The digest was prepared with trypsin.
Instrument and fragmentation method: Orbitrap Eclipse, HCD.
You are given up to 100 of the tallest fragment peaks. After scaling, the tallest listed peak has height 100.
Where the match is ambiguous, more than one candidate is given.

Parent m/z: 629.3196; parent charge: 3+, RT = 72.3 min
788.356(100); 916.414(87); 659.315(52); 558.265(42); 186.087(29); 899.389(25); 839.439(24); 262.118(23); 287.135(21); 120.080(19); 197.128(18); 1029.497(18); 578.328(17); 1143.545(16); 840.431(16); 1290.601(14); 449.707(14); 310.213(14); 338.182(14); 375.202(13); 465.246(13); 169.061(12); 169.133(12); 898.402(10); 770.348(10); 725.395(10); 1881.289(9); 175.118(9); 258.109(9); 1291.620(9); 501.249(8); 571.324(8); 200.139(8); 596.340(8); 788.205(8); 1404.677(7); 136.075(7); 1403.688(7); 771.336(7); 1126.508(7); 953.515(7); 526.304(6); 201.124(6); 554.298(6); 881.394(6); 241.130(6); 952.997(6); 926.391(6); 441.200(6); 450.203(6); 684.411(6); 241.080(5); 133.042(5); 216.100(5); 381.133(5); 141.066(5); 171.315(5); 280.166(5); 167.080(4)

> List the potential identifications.
1. ANTPVIFNIQETGYYR	0.99

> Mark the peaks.
120.080 → Imm-F
136.075 → Imm-Y
169.061 → b2-NH3
169.133 → int(PV-CO)
175.118 → y1
186.087 → b2
197.128 → int(PV)
258.109 → int(QE)
262.118 → int(FN)
287.135 → b3
310.213 → int(PVI)
338.182 → y2
375.202 → int(IFN)
449.707 → y7-H2O(2+)
450.203 → y7-NH3(2+)
465.246 → b5-H2O
501.249 → y3
558.265 → y4
571.324 → int(PVIFN)
578.328 → b6-H2O
596.340 → b6
659.315 → y5
684.411 → int(PVIFNI)
725.395 → b7-H2O
770.348 → y6-H2O
771.336 → y6-NH3
788.356 → y6
839.439 → b8-H2O
840.431 → b8-NH3
898.402 → y7-H2O
899.389 → y7-NH3
916.414 → y7
953.515 → b9-NH3
1029.497 → y8
1126.508 → y9-NH3
1143.545 → y9
1290.601 → y10
1403.688 → y11

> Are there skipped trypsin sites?
Count: 0.

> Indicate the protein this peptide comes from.
Aminopeptidase (LSAA_11046, A0A7R8D263), residues 630 to 645 (other genes whose proteins hold it: 2).

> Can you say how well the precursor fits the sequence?
The calculated value is m/z 629.3196, and the resulting error is 0.0 ppm.

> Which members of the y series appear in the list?
y1, y2, y3, y4, y5, y6, y7, y8, y9, y10 and y11.